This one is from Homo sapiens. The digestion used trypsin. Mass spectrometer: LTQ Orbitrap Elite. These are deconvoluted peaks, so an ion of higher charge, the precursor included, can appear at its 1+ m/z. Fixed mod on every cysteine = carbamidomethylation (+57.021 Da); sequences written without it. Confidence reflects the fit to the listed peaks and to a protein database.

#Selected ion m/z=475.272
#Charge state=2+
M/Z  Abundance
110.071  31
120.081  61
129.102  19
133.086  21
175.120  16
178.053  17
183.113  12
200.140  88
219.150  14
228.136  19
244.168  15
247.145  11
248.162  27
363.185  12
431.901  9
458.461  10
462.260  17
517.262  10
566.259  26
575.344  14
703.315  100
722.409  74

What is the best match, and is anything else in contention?
- NIFLVDTK - 0.99

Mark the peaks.
- a(2)+, 200.140
- y(6)+, 722.409
- F immonium, 120.081
- y(2)+, 248.162
- y(1)-H2O+, 129.102
- b(2)+, 228.136
- y(4)+, 462.260
- y(5)+, 575.344
- y(3)+, 363.185

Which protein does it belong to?
Interferon-induced, double-stranded RNA-activated protein kinase (EIF2AK2, P19525), residues 419 to 426.

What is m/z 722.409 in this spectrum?
Identity of m/z 722.409: y(6)+ - the last 6 residues (FLVDTK), charge 1+.

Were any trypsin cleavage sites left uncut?
It has none.